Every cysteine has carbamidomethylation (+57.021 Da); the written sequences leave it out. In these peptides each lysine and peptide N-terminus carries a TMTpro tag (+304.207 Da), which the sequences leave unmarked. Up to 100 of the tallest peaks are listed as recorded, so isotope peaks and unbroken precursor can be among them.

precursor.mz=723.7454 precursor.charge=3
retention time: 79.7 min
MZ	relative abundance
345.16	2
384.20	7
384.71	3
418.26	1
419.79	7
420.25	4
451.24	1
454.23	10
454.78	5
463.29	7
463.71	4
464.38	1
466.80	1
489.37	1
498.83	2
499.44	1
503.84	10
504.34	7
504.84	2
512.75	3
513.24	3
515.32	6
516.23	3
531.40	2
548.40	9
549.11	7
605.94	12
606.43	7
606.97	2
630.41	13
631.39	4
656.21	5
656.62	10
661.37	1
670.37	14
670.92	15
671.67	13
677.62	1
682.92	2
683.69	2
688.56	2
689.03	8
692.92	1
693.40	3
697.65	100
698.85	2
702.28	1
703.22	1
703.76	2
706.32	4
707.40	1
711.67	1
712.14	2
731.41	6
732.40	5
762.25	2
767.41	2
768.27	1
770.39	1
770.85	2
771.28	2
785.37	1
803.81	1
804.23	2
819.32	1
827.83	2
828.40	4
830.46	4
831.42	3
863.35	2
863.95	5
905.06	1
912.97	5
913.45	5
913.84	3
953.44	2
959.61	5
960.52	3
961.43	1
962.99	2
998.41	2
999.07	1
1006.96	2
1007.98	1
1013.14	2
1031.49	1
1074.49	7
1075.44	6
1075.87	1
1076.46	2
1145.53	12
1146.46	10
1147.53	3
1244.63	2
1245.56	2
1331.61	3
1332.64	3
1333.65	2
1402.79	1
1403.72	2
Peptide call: LLVHASVADEVTDAVVAR
Match probability: 0.99
Intensity explained: 34%; Backbone bonds with an ion: 11 of 17; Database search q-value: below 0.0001; Protein: Aldehyde dehydrogenase (KY5_2591, A0A291Q7D2); Residues: 315-332; Protein's organism: Streptomyces formicae; Residues whose order the peaks leave open: L1-L2, V3-H4, T12-D13, A14-V15, V16-R18
Fragment ions: b4++ (384.20) | b5++ (419.79) | b6-H2O++ (454.23) | b6++ (463.29) | b7-H2O++ (503.84) | y5 (515.32) | b2 (531.40) | b8++ (548.40) | b9++ (605.94) | b3 or y6 (630.41) | b10++ (670.37) | y7 (731.41) | b4 (767.41) | b4 M+1 (768.27) | y8 (830.46) | b15++ (912.97) | y9 (959.61) | y9 M+1 (960.52) | y10 (1074.49) | y10 M+1 (1075.44) | y11 (1145.53) | y11 M+1 (1146.46) | y12 (1244.63) | y13 (1331.61)

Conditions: The sample was obtained from Streptomyces formicae. The peptides come from proteins digested with trypsin. Instrument: Orbitrap Eclipse (fragmentation by CID). Fragment masses are of low resolution, good to about 0.5 m/z.